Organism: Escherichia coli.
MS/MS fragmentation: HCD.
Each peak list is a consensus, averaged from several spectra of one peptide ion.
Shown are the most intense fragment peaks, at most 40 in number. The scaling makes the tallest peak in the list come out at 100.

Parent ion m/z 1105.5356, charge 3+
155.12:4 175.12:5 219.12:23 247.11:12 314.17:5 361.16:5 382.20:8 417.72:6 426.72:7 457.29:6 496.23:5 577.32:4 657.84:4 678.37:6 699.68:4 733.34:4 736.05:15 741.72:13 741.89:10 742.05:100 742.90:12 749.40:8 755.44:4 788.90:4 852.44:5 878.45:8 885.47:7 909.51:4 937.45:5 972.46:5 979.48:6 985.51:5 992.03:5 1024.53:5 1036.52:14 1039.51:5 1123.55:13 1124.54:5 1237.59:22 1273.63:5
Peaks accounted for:
mz,ion
175.12,y1
577.32,y5
678.37,y6
749.40,y7
878.45,y8
979.48,y9
1036.52,y10
1039.51,b18(2+)
1123.55,y11
1124.54,y11 13C
1237.59,y12
Interpretation: MAQLVTELVPTM[+15.9949]DM[+15.9949]VRMVNSGTEATMSAIR, 0.25; or MAQLVTELVPTM[+15.9949]DMVRM[+15.9949]VNSGTEATMSAIR, 0.20; or MAQLVTELVPTMDM[+15.9949]VRM[+15.9949]VNSGTEATMSAIR, 0.20; or M[+15.9949]AQLVTELVPTM[+15.9949]DMVRMVNSGTEATMSAIR, 0.10
Too few site-determining ions to place the modification firmly.